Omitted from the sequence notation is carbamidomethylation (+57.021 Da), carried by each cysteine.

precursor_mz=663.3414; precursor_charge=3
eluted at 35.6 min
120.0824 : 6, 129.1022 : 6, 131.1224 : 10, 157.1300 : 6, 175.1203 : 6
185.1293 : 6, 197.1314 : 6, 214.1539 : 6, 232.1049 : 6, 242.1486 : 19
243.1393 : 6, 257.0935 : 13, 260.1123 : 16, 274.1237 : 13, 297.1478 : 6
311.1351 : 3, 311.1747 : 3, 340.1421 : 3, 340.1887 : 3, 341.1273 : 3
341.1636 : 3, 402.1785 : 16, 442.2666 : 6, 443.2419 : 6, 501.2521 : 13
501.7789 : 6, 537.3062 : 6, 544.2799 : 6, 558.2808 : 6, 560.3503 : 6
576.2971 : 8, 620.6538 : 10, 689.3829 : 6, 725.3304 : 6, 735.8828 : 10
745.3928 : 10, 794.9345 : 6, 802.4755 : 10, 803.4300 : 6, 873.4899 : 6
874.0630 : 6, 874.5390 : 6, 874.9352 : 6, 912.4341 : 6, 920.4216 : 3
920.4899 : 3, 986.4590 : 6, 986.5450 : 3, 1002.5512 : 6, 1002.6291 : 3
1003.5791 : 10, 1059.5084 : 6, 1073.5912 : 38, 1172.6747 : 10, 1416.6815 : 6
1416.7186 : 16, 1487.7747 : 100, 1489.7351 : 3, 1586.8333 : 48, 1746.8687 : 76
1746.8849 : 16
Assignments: 1487.77 [y14] | 1746.87 [y16] | 1586.83 [y15] | 1073.59 [y10] | 242.15 [b3] | 402.18 [b4] | 1416.72 [y13] | 274.12 [IC internal] | 501.25 [b5] | 620.65 [y17³⁺] | 735.88 [y14-NH3²⁺] | 802.48 [y7] | 1172.67 [y11] | 560.35 [y5] | 175.12 [y1] | 185.13 [AI internal] | 214.15 [a3] | 501.78 [y9²⁺] | 537.31 [y10²⁺] | 689.38 [y6] | 986.46 [b10] | 1002.55 [y9]
Call: GAICVAEDVAEALESGKLR
Assignment confidence: 99%
Could also be: none in contention
PTMs: only the fixed ones
Molecular formula: C83H142N24O30S
Calculated monoisotopic mass: 1987.0044 Da
Precursor error: -1.0 ppm
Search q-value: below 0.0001

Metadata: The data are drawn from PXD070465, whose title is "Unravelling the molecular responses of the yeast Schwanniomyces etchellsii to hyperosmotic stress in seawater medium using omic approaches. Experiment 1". Enzyme: trypsin. The spectra were recorded on TripleTOF 6600+.